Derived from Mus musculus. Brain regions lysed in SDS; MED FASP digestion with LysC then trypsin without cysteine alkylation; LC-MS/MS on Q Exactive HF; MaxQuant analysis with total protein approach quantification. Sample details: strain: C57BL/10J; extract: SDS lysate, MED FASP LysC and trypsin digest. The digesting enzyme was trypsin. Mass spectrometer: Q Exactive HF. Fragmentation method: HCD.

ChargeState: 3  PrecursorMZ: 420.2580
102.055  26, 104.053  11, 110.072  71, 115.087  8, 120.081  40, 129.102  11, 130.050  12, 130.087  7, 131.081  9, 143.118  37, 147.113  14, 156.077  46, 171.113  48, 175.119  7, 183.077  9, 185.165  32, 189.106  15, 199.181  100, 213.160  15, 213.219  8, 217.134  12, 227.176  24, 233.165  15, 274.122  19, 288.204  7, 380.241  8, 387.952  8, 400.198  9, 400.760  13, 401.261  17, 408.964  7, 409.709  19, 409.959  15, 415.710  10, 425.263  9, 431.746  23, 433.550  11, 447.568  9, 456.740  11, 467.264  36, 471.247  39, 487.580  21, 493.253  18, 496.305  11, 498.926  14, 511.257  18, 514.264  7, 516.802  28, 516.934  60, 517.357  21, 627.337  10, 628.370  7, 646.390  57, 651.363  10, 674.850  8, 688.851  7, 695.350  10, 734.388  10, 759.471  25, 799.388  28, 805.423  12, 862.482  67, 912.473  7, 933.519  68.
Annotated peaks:
- y1, 147.113
- y5, 646.390
- y6, 759.471
- y6^2, 380.241
- y7, 862.482
- y7^2, 431.746
- y8, 933.519
- y8^2, 467.264
- y9^2, 516.802
- b2, 227.176
- y1-H2O, 129.102
- y1-NH3, 130.087
- a2, 199.181
- internal-VAC, 274.122
- imm. E, 102.055
Proposed sequence: IIVACIETLRK
Assignment confidence: near certain, 99%
Formula: C56H103N15O15S | Calculated monoisotopic mass: 1257.7479 Da | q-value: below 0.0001 | Source protein: Cytoskeleton-associated protein 5 (Ckap5, A2AGT5) | Location: 140-150 | Species: Mus musculus | Observed mass: 1257.752 Da | Order not fixed by the main ion series: E7-R10